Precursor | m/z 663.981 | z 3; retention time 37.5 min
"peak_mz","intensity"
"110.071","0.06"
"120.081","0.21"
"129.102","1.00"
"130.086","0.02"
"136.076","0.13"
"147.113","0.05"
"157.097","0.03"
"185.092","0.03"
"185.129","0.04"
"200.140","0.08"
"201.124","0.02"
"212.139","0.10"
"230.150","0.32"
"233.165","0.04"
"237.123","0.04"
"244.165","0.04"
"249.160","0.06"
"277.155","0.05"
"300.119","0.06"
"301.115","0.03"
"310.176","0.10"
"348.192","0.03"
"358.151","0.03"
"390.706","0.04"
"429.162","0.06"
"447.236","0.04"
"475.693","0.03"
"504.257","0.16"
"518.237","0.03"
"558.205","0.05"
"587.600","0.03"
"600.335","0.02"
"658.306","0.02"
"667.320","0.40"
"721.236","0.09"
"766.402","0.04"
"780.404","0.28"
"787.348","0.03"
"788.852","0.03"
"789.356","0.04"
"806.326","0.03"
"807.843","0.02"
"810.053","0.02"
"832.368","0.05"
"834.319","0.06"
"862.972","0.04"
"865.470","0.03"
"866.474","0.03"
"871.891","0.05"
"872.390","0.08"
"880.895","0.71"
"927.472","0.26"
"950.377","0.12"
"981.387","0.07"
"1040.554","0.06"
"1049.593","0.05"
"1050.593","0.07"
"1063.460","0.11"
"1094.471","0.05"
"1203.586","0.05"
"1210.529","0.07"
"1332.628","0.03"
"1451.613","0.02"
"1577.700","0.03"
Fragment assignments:
147.113	y1 +K
310.176	y2 +Y
447.236	y3 +H
504.257	y4 +G
667.320	y5 +Y
780.404	y6 +I
390.706	y6++
927.472	y7 +F
1040.554	y8 +L
1203.586	y9 +M(diox)
1332.628	y10 +E
788.852	y12++ +DE
832.368	y13++ +S
880.895	y14++ +P
587.600	y14+++
230.150	b2 +TK
658.306	b6
787.348	b7 +E
950.377	b8 +M(diox)
475.693	b8++
1063.460	b9 +L
1210.529	b10 +F
129.102	y1-H2O
130.086	y1-NH3
871.891	y14-H2O++
872.390	y14-NH3++
212.139	b2-H2O
157.097	internal-PS-CO
185.092	internal-PS
249.160	internal-IY-CO
277.155	internal-IY
300.119	internal-PSD
358.151	internal-YGH
429.162	internal-PSDE
558.205	internal-PSDEE
721.236	internal-PSDEEM(diox)
110.071	imm H
120.081	imm F
136.076	imm Y
789.356	y12++ 13C
Candidate: TKPSDEEM(diox)LFIYGHYK (high)
Mods: dioxidation on M8
Calculated monoisotopic mass: 1988.9190 Da
Matched intensity: 85%
Cleavages seen: 13 of 15
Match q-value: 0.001
Protein: Acyl-CoA-binding protein (DBI, P07108)
Organism: Homo sapiens
Measured neutral mass: 1988.921 Da
Stretches of unproven order: T1-K2, D5-E6

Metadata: The sample originates from Homo sapiens. Sample details: material: PBMC-derived macrophages; treatment: untreated; time: 48 h; medium: RPMI-1640 with 5% human serum and M-CSF. The sample was digested using trypsin. Acquisition details: instrument Orbitrap Exploris 480, fragmentation HCD.